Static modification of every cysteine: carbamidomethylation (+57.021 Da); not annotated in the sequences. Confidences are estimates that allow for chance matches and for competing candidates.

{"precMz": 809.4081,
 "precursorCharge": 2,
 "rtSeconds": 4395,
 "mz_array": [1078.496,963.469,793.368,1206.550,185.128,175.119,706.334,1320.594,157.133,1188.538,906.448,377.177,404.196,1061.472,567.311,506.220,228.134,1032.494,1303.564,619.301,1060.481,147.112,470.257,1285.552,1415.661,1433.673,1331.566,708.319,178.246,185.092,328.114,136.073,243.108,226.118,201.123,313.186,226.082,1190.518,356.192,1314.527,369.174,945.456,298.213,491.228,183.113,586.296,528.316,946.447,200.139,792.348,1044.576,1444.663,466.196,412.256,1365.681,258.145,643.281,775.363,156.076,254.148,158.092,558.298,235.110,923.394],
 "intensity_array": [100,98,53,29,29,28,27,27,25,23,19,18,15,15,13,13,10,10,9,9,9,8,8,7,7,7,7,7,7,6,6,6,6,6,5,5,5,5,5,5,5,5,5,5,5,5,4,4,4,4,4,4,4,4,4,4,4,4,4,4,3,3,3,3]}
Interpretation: AILNQN(deam)GLSSIESDR
Estimated probability: 99%
Elemental formula: C66H112N20O27
Error: +0.7 ppm
Intensity explained: 77%
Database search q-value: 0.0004
From protein: EDR1/CTR1/ARMC3-like peptidase-like domain-containing protein (g.10451, A0A1B6FTZ8)
Precursor neutral mass: 1616.802 Da
Order not shown by the fragments: A1-I2, S13-D14
Assignments: 157.133 is a2 | 158.092 is y1-NH3 | 175.119 is y1 | 183.113 is LS-H2O internal | 185.128 is b2 | 200.139 is LN-CO internal | 201.123 is LS internal | 228.134 is LN internal | 243.108 is NQ internal | 258.145 is GLS internal | 298.213 is b3 | 356.192 is LNQ internal | 377.177 is y3 | 412.256 is b4 | 506.220 is y4 | 619.301 is y5 | 706.334 is y6 | 775.363 is y7-H2O | 793.368 is y7 | 906.448 is y8 | 945.456 is y9-H2O | 946.447 is y9-NH3 | 963.469 is y9 | 1060.481 is y10-H2O | 1061.472 is y10-NH3 | 1078.496 is y10 | 1188.538 is y11-H2O | 1206.550 is y11 | 1303.564 is y12-NH3 | 1320.594 is y12 | 1415.661 is y13-H2O | 1433.673 is y13

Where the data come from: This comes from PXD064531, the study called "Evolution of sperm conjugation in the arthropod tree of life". Conditions of this sample: organism: Cuerna striata; material: spermatostyles (pooled from several males); extract: SDS-PAGE gel slice, in-gel tryptic digest; fraction: gel slice 3. The digest was prepared with trypsin. The experiment used Orbitrap Fusion Lumos as its mass spectrometer.